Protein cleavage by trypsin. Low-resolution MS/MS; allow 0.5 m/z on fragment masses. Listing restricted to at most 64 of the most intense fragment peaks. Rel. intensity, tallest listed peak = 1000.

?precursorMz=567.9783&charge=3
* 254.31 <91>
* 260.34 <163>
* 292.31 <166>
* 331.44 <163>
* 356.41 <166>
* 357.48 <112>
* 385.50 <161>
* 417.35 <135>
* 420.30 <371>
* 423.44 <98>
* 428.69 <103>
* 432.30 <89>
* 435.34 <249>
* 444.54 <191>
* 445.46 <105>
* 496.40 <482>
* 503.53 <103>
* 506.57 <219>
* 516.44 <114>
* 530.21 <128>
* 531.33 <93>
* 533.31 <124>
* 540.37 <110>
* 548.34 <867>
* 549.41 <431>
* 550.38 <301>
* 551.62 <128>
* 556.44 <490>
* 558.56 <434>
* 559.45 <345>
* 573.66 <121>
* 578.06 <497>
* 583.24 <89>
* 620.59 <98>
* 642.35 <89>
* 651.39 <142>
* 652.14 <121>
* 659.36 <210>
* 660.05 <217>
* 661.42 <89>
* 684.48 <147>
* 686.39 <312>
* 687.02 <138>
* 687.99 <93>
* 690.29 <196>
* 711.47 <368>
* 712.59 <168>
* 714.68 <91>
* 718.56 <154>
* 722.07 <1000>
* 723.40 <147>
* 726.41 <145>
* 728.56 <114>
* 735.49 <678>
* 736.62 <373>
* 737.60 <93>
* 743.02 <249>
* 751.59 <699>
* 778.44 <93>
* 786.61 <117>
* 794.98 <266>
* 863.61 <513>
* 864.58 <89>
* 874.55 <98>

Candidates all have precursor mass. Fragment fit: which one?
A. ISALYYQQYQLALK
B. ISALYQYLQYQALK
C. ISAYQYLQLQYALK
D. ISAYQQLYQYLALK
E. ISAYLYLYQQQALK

A (ISALYYQQYQLALK). b and y ions matched: 14 for A, 10 for B, 9 for C, 8 for D and 9 for E.

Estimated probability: 99%
Annotated peaks:
m/z 260.34: y_2
m/z 331.44: y_3
m/z 420.30: b_7++
m/z 432.30: y_7++
m/z 444.54: y_4
m/z 496.40: y_8++
m/z 548.34: b_5
m/z 578.06: y_9++
m/z 659.36: y_10++
m/z 686.39: b_11++
m/z 711.47: b_6
m/z 712.59: b_6 isotope
m/z 722.07: b_12++
m/z 735.49: y_6
m/z 736.62: y_6 isotope
m/z 751.59: y_12++
m/z 778.44: b_13++
m/z 794.98: y_13++
m/z 863.61: y_7
m/z 864.58: y_7 isotope